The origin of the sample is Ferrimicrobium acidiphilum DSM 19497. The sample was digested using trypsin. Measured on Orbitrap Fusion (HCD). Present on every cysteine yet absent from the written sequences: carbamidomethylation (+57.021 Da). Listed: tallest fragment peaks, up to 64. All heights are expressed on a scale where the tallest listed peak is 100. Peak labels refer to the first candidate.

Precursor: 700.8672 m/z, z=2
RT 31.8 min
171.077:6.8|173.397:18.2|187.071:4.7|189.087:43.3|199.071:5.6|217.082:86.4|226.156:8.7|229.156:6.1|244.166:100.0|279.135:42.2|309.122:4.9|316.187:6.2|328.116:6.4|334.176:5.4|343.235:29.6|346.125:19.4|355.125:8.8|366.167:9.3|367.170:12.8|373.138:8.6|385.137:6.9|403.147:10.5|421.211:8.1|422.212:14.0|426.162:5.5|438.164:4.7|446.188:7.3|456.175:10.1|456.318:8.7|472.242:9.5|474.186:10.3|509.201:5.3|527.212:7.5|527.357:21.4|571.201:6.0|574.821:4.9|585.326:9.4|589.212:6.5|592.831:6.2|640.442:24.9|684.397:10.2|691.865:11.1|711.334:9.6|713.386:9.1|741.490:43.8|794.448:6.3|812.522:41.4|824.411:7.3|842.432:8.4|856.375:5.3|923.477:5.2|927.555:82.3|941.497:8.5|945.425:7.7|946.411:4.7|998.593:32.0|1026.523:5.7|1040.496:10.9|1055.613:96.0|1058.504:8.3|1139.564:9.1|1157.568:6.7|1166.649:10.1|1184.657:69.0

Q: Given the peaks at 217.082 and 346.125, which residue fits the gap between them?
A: Gap: 129.043 | Match: glutamate (E) | Residue mass: 129.043

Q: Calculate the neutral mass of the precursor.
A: That works out to 1399.720 Da: (m/z − 1.00728) × 2.

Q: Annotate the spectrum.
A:
- 244.17: y2
- 343.24: y3
- 456.32: y4
- 527.36: y5
- 640.44: y6
- 741.49: y7
- 812.52: y8
- 927.56: y9
- 998.59: y10
- 1055.61: y11
- 1184.66: y12
- 592.83: y12^2
- 217.08: b2
- 346.13: b3
- 403.15: b4
- 474.19: b5
- 589.21: b6
- 945.43: b10
- 1058.50: b11
- 1157.57: b12
- 226.16: y2-H2O
- 1166.65: y12-H2O
- 199.07: b2-H2O
- 328.12: b3-H2O
- 385.14: b4-H2O
- 456.18: b5-H2O
- 571.20: b6-H2O
- 856.38: b9-H2O
- 1040.50: b11-H2O
- 1139.56: b12-H2O
- 189.09: a2
- 446.19: a5
- 691.87: p-H2O^2
- 187.07: internal-EG
- 373.14: internal-EGAN(+0.98)

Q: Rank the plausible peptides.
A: SEEGAN(+0.98)ATLALVPK
Conf.: 0.99
Also possible: -